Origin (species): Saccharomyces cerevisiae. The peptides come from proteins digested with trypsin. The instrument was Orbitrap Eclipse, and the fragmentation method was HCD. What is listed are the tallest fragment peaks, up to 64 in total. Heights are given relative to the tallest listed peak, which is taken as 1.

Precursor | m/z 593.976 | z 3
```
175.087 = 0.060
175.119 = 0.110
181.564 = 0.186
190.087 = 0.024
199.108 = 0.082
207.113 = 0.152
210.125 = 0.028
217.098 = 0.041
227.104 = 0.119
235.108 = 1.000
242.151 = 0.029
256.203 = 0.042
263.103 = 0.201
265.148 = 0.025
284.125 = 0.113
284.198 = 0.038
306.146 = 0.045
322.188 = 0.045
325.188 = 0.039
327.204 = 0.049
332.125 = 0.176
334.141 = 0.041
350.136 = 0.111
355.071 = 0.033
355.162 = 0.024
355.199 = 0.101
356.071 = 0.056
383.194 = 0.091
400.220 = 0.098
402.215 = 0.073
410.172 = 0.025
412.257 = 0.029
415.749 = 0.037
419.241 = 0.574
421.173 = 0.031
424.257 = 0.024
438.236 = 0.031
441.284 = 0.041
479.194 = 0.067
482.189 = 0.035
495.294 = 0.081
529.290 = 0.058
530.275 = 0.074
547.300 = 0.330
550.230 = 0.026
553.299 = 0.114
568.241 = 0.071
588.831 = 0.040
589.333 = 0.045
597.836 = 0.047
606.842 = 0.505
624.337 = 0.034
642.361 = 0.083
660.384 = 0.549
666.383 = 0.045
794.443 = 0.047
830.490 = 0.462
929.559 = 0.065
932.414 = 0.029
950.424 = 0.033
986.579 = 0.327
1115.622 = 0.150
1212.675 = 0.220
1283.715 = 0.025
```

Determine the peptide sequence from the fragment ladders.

The neutral mass of the precursor (m/z 593.976, 3+) is 1778.906 Da.

The y-ion series, read from the C-terminus, with a start of 19.018 (water plus a proton):
y1 175.119: +156.101 = R
y2 322.188: +147.069 = F
y3 419.241: +97.053 = P
y4 547.300: +128.059 = Q
y5 660.384: +113.084 = L/I
y(n) 830.490: +170.106 = possibly A + V, or G + L/I
y(n) 929.559: +99.069 = V
y(n) 986.579: +57.020 = G
y(n) 1115.622: +129.043 = E
y(n) 1212.675: +97.053 = P
y(n) 1283.715: +71.040 = A
What remains between the final y ion and the whole peptide (MH+)? 496.20 = a gap (residues unknown)

The b ladder begins at 1.007 (a proton) and is read from the N-terminus:
b2 263.103: +262.096 = possibly D + F, or M + M
b3 350.136: +87.033 = S
b5 568.241: +218.105 = possibly A + F
b(n) 950.424: +382.183 = a gap (residues unknown)

Across the two ladders, b 350.136 to the complement of y 1283.715: 147.07 = F

That gives {262.096}SFAPEGV{170.106}LQPFR; these steps do not settle the rest. I and L are not distinguished.

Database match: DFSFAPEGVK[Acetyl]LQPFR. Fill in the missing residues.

The gap of 262.096 is DF, calculated 262.095.
The gap of 170.106 is K[Acetyl], calculated 170.106.
The peptide's calculated mass is 1778.899 Da.

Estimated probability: 99%
Peaks accounted for: 175.12 [y1+], 199.11 [int(PE-CO)], 210.13 [y3++], 227.10 [int(PE)], 235.11 [a2+], 242.15 [int(LQ)], 256.20 [int(K[Acetyl]L-CO)], 263.10 [b2+], 284.13 [int(PEG)], 284.20 [int(K[Acetyl]L)], 306.15 [int(SFA)], 322.19 [y2+], 327.20 [int(GVK[Acetyl])], 332.13 [b3-H2O+], 350.14 [b3+], 355.16 [int(APEG)], 383.19 [int(PEGV)], 402.22 [y3-NH3+], 412.26 [int(K[Acetyl]LQ)], 415.75 [y6++], 419.24 [y3+], 479.19 [b4-H2O+], 529.29 [y4-H2O+], 530.28 [y4-NH3+], 547.30 [y4+], 550.23 [b5-H2O+], 553.30 [int(PEGVK[Acetyl])], 568.24 [b5+], 597.84 [y10-H2O++], 606.84 [y10++], 642.36 [y11++], 660.38 [y5+], 666.38 [int(PEGVK[Acetyl]L)], 830.49 [y6+], 929.56 [y7+], 932.41 [b9-H2O+], 950.42 [b9+], 986.58 [y8+], 1115.62 [y9+], 1212.68 [y10+], 1283.72 [y11+]